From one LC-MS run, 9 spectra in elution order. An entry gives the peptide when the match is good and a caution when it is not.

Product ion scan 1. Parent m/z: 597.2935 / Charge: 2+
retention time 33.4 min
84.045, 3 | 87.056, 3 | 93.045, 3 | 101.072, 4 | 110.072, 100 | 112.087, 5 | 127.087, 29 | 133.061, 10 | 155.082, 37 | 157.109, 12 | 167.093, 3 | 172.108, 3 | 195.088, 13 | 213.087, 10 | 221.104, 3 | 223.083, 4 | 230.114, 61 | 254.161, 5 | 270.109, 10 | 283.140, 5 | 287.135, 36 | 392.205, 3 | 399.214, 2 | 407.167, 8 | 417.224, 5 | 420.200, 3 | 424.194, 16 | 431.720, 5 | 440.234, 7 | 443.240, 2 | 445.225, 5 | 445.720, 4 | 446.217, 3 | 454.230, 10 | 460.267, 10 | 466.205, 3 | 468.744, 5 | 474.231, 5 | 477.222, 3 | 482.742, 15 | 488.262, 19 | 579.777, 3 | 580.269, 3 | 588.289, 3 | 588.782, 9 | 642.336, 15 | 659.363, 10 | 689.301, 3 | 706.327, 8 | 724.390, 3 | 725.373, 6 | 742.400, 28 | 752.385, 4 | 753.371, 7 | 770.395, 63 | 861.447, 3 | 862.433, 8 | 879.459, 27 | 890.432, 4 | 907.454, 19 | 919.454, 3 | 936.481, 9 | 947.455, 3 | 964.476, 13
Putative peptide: RPYAPGQHGPN
Certainty: 0.99
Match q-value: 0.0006
Organism: Staphylococcus aureus
Observed mass: 1192.572 Da
Termini: one end was not made by the enzyme
Residues whose order the peaks leave open: R1-P2, P5-G6
Interpreted peaks: 110.072 (imm(H)); 770.395 (b7); 230.114 (y2); 155.082 (int. PG); 287.135 (y3); 127.087 (int. PG-28); 742.400 (a7); 879.459 (a8); 488.262 (b4); 907.454 (b8); 424.194 (y4); 482.742 (b9^2+); 642.336 (b6); 195.088 (int. HG); 964.476 (b9); 454.230 (b8^2+); 213.087 (y2-17); 270.109 (y3-17); 460.267 (a4); 133.061 (y1); 588.782 (prec-17^2+); 936.481 (a9); 407.167 (y4-17); 706.327 (y7); 753.371 (b7-17); 283.140 (int. PGQ); 112.087 (imm(R-17)); 474.231 (b9-17^2+); 254.161 (b2); 445.225 (b8-18^2+); 417.224 (b3); 445.720 (b8-17^2+); 752.385 (b7-18); 101.072 (imm(Q)); 890.432 (b8-17); 167.093 (int. HG-28); 588.289 (prec-18^2+); 947.455 (b9-17); 689.301 (y7-17); 477.222 (int. PGQHG); 420.200 (int. PGQH); 84.045 (imm(Q-17)); 87.056 (imm(N)); 399.214 (b3-18)

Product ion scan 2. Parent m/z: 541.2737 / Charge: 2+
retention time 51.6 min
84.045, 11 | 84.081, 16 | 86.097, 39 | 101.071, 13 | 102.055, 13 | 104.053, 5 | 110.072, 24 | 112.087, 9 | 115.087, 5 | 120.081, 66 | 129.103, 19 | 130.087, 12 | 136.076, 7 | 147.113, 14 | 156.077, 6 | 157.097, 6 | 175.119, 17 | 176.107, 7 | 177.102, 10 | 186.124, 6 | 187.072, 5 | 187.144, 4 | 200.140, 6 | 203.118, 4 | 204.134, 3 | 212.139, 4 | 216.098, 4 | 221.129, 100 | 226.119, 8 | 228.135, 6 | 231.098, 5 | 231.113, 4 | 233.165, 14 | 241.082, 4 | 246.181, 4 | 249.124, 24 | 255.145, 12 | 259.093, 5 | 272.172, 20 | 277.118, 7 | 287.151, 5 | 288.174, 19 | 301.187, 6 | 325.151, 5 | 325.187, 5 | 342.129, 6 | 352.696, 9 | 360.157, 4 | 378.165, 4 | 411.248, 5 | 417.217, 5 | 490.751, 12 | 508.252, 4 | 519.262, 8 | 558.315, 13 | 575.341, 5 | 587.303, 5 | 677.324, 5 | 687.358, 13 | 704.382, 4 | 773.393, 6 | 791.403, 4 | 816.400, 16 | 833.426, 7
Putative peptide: TFEEFRPR
Certainty: 0.99
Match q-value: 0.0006
Observed mass: 1080.533 Da
Termini: one end was not made by the enzyme
Residues whose order the peaks leave open: F5-R6
Interpreted peaks: 221.129 (a2); 120.081 (imm(F)); 249.124 (b2); 272.172 (y2); 288.174 (y4^2+); 175.119 (y1); 816.400 (y6-17); 687.358 (y5-17); 102.055 (imm(E)); 558.315 (y4-17); 255.145 (y2-17); 490.751 (y7^2+); 84.045 (imm(E-18)); 352.696 (y5^2+); 112.087 (imm(R-17)); 833.426 (y6); 277.118 (int. FE); 231.098 (int. EE-28); 417.217 (y6^2+); 411.248 (y3-17); 259.093 (int. EE); 575.341 (y4); 360.157 (b3-18); 704.382 (y5); 378.165 (b3); 231.113 (b2-18); 241.082 (int. EE-18)

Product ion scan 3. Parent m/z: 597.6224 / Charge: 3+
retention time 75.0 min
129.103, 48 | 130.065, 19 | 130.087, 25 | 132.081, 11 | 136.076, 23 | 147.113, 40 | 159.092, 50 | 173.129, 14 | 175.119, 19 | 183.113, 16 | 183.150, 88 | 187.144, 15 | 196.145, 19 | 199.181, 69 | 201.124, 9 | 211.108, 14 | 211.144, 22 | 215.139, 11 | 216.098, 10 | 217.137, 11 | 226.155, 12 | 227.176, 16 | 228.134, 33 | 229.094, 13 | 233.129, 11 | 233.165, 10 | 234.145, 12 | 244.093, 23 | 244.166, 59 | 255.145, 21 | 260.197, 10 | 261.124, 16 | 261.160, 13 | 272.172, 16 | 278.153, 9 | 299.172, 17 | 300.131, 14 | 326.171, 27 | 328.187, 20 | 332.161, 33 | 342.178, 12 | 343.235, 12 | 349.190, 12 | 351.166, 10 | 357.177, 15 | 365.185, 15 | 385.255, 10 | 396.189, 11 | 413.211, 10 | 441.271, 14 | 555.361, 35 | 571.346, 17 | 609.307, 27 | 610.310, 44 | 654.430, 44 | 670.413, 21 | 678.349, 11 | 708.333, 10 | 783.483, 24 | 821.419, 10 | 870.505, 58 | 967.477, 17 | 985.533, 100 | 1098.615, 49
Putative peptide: VQAHDFTWQAEIMSK
Certainty: 0.85
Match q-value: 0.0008
Observed mass: 1789.845 Da
Residues whose order the peaks leave open: V1-Q2, H4-Q9, A10-I12
Interpreted peaks: 159.092 (imm(W)); 129.103 (y1-18); 147.113 (y1); 228.134 (b2); 130.087 (y1-17); 299.172 (b3); 365.185 (y3); 211.108 (b2-17); 234.145 (y2); 678.349 (y6)

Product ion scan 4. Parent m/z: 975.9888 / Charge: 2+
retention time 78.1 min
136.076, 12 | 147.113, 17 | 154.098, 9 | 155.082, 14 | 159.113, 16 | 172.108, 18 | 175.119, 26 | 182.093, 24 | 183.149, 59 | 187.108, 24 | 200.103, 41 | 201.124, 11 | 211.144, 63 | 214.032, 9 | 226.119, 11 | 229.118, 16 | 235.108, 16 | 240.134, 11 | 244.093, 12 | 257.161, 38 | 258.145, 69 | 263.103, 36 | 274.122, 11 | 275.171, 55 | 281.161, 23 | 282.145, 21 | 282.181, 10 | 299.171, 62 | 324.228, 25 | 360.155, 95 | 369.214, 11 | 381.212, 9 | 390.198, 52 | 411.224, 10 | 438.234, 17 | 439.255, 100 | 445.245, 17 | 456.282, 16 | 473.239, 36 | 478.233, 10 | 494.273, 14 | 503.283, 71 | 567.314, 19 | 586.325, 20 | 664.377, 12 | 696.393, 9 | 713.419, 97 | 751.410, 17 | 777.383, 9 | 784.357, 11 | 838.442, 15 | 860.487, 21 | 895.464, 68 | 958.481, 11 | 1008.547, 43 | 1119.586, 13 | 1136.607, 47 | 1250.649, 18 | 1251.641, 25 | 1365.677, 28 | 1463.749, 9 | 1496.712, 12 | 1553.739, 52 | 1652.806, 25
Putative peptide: SVIC[Carbamidomethyl]VVEDDKDVIAMEK as its M+1 isotope
Certainty: 0.30
Observed mass: 1949.963 Da (M+1 peak)
Interpreted peaks: 258.145 (y2-18); 187.108 (b2); 147.113 (y1); 159.113 (a2); 282.181 (b3-18); 478.233 (y4)

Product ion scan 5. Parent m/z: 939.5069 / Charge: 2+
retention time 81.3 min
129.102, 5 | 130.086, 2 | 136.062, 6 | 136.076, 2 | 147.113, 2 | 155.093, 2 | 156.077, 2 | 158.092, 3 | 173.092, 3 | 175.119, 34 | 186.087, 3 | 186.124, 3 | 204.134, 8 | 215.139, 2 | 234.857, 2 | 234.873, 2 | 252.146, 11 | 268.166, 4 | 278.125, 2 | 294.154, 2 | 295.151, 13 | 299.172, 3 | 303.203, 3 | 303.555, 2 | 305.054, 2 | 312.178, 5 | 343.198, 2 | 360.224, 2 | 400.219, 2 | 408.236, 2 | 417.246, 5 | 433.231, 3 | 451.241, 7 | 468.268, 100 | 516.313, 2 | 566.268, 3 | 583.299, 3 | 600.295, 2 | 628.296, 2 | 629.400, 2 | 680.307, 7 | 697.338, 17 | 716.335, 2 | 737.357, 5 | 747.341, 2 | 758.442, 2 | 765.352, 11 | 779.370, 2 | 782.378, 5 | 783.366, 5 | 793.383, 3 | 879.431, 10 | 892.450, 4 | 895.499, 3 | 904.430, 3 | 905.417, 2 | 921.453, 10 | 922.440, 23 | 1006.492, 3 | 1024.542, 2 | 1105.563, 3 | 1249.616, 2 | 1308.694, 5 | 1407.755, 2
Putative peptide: ATIGQVGNLQ[Deamidated]HELVNVGK
Certainty: 0.85
Alternative assignments: ATIGQVGN[Deamidated]LQHELVNVGK 0.05
The site of the modification is ambiguous.
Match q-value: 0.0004
Organism: Staphylococcus aureus
Observed mass: 1876.999 Da
Residues whose order the peaks leave open: A1-T2, I3-G4, G7-L9
Interpreted peaks for the leading candidate: 204.134 (y2); 129.102 (y1-18); 1308.694 (y12); 417.246 (y4); 268.166 (b3-18); 303.203 (y3); 895.499 (y8); 173.092 (b2); 186.124 (y2-18); 1407.755 (y13); 758.442 (y7); 516.313 (y5); 147.113 (y1); 130.086 (y1-17); 629.400 (y6); 400.219 (y4-17); 1024.542 (y9); 343.198 (b4); 1249.616 (b12)

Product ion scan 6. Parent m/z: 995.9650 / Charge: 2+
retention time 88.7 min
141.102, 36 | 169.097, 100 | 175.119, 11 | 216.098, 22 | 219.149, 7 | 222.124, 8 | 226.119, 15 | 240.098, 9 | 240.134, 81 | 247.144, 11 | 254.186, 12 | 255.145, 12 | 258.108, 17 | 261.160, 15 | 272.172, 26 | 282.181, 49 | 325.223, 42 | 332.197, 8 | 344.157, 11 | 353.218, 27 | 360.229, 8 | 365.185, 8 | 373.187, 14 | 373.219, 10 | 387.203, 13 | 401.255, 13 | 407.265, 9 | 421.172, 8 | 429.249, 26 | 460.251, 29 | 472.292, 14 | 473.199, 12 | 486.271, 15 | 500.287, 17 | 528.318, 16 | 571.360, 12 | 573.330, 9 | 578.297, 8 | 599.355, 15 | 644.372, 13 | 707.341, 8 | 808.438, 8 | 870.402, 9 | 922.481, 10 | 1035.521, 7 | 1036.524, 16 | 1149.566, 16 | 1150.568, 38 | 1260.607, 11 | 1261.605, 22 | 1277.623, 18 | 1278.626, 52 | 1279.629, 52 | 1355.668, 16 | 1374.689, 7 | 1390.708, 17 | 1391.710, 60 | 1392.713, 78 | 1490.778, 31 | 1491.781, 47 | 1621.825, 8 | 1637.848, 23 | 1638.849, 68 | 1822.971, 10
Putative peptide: SQQEYPQFLYENVMSK
Certainty: 0.85
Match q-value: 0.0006
Observed mass: 1989.915 Da
Termini: one end was not made by the enzyme
Residues whose order the peaks leave open: S1-Q2, P6-L9, N12-V13, M14-K16
Interpreted peaks: 216.098 (b2); 1355.668 (y11); 473.199 (b4); 344.157 (b3); 870.402 (y7); 365.185 (y3); 578.297 (y5); 707.341 (y6)

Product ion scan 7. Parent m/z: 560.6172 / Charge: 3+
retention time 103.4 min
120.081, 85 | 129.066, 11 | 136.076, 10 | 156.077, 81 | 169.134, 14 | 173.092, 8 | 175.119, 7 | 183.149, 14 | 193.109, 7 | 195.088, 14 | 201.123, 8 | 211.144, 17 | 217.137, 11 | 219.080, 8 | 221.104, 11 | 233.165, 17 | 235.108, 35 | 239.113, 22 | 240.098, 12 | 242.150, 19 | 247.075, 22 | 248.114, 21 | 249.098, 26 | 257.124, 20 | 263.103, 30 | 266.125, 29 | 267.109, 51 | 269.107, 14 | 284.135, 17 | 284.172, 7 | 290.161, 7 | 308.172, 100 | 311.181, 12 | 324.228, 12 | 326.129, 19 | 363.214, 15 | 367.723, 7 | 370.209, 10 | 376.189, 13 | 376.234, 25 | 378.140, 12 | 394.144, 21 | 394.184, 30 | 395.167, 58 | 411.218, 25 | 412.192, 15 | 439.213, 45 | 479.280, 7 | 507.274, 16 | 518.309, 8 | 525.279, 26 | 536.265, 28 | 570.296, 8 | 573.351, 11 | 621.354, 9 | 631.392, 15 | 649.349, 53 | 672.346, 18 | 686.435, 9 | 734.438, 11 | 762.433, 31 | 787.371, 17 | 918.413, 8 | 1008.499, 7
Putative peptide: LGHMPLLMDFIQQH
Certainty: 0.99
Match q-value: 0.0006
Observed mass: 1678.830 Da
Termini: one end was not made by the enzyme
Residues whose order the peaks leave open: L1-H3
Interpreted peaks: 308.172 (b3); 120.081 (imm(F)); 156.077 (y1); 395.167 (y3-17); 649.349 (b6); 267.109 (y2-17); 439.213 (b4); 235.108 (int. DF-28); 762.433 (b7); 263.103 (int. DF); 394.184 (y3-18); 266.125 (y2-18); 536.265 (b5); 525.279 (y4); 411.218 (a4); 247.075 (int. MD); 394.144 (int. MDF); 257.124 (int. QQ); 242.150 (int. IQ); 326.129 (int. GHM); 672.346 (y5); 787.371 (y6); 211.144 (int. PL); 284.135 (y2); 412.192 (y3); 183.149 (int. PL-28); 269.107 (int. HM); 195.088 (int. GH); 376.189 (int. DFI); 324.228 (int. PLL); 734.438 (a7); 370.209 (int. IQQ); 621.354 (a6); 219.080 (int. MD-28); 570.296 (int. PLLMD); 918.413 (y7); 290.161 (b3-18); 1008.499 (b9)

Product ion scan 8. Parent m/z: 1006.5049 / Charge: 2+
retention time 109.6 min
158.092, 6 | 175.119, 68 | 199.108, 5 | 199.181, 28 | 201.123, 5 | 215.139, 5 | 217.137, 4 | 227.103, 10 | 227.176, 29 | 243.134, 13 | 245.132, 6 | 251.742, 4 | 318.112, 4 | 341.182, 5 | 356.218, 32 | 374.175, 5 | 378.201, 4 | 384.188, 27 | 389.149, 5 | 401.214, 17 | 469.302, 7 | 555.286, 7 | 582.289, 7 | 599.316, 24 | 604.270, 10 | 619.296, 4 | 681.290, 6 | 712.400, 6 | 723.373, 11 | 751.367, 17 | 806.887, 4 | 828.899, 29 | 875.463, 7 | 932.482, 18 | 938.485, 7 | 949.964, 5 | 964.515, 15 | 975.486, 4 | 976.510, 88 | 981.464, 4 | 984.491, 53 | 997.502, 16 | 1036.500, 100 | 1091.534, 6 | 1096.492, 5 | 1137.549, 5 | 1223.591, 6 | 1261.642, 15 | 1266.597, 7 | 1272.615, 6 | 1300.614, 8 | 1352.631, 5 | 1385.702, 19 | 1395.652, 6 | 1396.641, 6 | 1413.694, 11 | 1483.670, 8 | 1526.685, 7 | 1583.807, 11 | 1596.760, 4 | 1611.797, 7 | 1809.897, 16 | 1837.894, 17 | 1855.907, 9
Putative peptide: ILELMEAVDTYIPTPER with a sodium ion in place of a proton (+21.982 Da); the site is not settled
Certainty: 0.90
Organism: Staphylococcus aureus
Observed mass: 2010.995 Da
Interpreted peaks: 1036.500 (b9); 976.510 (y8); 175.119 (y1); 356.218 (b3); 227.176 (b2); 828.899 (y14^2+); 199.181 (a2); 384.188 (y3-17); 599.316 (y5); 1385.702 (a12); 1837.894 (b16); 751.367 (b6); 401.214 (y3); 997.502 (prec-18^2+); 1809.897 (a16); 1261.642 (y11); 243.134 (int. LE); 723.373 (a6); 1583.807 (a14); 1413.694 (b12); 227.103 (int. PE); 1300.614 (b11); 469.302 (b4); 582.289 (y5-17); 875.463 (y7); 1611.797 (b14); 1526.685 (y13-17); 1272.615 (a11); 712.400 (y6); 1091.534 (y9); 1395.652 (y12-17); 245.132 (int. LM); 158.092 (y1-17); 199.108 (int. PT); 215.139 (int. LE-28); 374.175 (int. ELM); 949.964 (y16^2+); 1137.549 (b10); 217.137 (int. LM-28); 378.201 (int. TYI)

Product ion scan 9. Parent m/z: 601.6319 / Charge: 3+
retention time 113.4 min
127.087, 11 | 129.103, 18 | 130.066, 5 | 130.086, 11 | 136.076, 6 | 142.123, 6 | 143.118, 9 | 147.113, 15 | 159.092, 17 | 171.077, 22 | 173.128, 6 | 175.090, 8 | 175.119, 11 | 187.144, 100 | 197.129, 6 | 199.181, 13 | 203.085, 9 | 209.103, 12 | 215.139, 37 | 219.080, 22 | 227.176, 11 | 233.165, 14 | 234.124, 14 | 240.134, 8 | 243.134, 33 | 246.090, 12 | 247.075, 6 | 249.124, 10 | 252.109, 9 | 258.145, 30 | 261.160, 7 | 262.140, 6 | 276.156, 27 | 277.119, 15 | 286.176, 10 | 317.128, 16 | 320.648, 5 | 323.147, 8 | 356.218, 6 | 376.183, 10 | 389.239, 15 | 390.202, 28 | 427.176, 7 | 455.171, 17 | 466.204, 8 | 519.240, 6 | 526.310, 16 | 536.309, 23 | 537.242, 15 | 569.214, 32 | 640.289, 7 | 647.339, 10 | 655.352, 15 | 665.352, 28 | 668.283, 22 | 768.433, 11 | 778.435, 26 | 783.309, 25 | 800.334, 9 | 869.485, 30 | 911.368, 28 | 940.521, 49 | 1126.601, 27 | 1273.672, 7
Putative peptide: DMAHNVDQLIEFIEK as its M+1 isotope
Certainty: 0.99
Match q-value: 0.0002
Observed mass: 1801.874 Da (M+1 peak)
Residues whose order the peaks leave open: D1-M2, A3-H4
Interpreted peaks: 569.214 (b5); 258.145 (y2-18); 390.202 (int. IEF); 665.352 (y5); 911.368 (b8); 276.156 (y2); 778.435 (y6); 783.309 (b7); 536.309 (y4); 219.080 (a2); 668.283 (b6); 129.103 (y1-18); 455.171 (b4); 389.239 (y3); 147.113 (y1); 130.086 (y1-17); 647.339 (y5-18); 466.204 (int. HNVD); 323.147 (int. AHN); 640.289 (a6); 427.176 (a4); 356.218 (int. LIE); 247.075 (b2)

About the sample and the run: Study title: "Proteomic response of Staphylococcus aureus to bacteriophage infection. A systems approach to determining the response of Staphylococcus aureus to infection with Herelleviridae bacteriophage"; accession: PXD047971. Sample organism: Staphylococcus aureus. Recorded for this sample: strain: SA191REV (sequence type 239); material: cells; medium: LB. Digested with trypsin. Measured on Q Exactive HF.